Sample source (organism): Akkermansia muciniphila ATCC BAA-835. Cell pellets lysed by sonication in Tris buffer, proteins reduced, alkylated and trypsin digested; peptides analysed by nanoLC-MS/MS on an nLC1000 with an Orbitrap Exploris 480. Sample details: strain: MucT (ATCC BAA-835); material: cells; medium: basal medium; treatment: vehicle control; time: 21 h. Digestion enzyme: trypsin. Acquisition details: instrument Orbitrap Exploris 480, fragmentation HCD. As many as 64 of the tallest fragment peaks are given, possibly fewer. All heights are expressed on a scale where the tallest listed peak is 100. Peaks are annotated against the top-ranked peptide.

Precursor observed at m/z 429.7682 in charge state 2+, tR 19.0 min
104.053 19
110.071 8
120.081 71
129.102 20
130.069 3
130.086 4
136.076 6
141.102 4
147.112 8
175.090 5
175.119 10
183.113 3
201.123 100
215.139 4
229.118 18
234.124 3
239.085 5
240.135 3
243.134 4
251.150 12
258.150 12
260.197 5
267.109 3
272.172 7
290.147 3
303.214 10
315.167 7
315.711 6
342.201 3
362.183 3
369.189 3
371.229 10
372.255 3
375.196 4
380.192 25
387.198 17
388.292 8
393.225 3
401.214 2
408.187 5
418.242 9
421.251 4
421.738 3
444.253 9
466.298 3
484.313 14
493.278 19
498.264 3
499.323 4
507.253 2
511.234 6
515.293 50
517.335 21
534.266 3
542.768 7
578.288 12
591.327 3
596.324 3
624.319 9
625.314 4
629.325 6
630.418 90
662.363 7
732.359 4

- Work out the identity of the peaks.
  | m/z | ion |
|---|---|
| 147.112 | y1 +K |
| 260.197 | y2 +I |
| 388.292 | y3 +K |
| 517.335 | y4 +E |
| 630.418 | y5 +L |
| 315.711 | y5++ |
| 372.255 | y6++ +I |
| 229.118 | b2 +DI |
| 342.201 | b3 +L |
| 129.102 | y1-H2O |
| 130.086 | y1-NH3 |
| 499.323 | y4-H2O |
| 201.123 | a2 |
| 421.251 | prec-NH3++ |
| 371.229 | int(LEK) |
| 484.313 | int(ILEK) |

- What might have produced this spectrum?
  DILEKIK - 0.99
Likely interfering peptide: LHELMFPDRK/3 at m/z 429.23, with b2 251.150, y2 303.214, b3 380.192, y3 418.242, b4 493.278, y4 515.293, b5 624.319, y5 662.363